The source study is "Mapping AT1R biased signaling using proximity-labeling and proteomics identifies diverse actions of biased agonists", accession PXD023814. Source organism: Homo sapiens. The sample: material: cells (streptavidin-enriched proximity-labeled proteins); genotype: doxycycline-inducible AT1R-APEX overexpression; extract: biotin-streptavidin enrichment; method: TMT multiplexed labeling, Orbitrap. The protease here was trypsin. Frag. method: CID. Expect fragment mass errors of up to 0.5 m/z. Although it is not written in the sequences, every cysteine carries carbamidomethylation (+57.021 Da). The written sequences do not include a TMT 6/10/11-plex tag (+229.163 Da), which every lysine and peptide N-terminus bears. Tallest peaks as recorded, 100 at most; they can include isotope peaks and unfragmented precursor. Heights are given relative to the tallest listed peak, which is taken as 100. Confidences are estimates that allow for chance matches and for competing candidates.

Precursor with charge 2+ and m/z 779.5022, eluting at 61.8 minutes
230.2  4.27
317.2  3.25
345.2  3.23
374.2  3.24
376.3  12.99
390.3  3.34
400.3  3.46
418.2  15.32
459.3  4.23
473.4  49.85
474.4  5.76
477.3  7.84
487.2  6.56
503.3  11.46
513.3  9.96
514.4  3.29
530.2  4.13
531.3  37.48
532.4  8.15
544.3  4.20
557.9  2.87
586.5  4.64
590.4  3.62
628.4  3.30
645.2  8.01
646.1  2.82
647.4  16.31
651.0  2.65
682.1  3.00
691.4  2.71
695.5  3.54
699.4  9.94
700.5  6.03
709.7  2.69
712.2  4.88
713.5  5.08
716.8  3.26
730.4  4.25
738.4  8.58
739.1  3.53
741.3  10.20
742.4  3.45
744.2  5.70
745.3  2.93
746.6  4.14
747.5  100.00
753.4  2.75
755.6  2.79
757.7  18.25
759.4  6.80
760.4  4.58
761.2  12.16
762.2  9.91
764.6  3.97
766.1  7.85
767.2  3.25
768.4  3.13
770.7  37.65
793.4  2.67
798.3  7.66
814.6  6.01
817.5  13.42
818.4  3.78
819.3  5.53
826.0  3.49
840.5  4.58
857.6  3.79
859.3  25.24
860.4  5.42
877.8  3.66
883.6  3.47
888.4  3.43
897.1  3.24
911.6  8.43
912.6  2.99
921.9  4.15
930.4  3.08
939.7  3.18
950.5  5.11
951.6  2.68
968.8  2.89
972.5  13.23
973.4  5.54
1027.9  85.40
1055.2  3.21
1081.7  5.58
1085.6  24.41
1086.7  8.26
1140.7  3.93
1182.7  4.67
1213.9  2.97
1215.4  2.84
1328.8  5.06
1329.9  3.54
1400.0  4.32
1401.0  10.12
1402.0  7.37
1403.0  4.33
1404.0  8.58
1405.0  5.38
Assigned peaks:
ion	m/z
y1	376.3
y2	477.3
y3	590.4
y4	647.4
y6	817.5
y9	1140.7
b1	317.2
b2	418.2
b3	531.3
b4	628.4
b5	741.3
b7	911.6
b9	1081.7
b10	1182.7
y2-18	459.3
b3-18	513.3
b8-18	950.5
a2	390.3
a3	503.3
a5	713.5
parent-18^2	770.7
b3 13C	532.4
y6 13C	818.4
b8-18 13C	951.6
Hits:
#1 STLPIGLGLTK (prob. 0.99)
Chemical formula: C66[13C]8H130N14[15N]2O19; Precursor error: -0.6 ppm; Share of listed intensity explained: 27%; Protein match: Type-1 angiotensin II receptor (AGTR1, P30556); Residues: 189-199; Taxon: Homo sapiens; Measured neutral mass: 1556.990 Da; Termini: one end was not made by the enzyme; Order taken from the database: G6-L7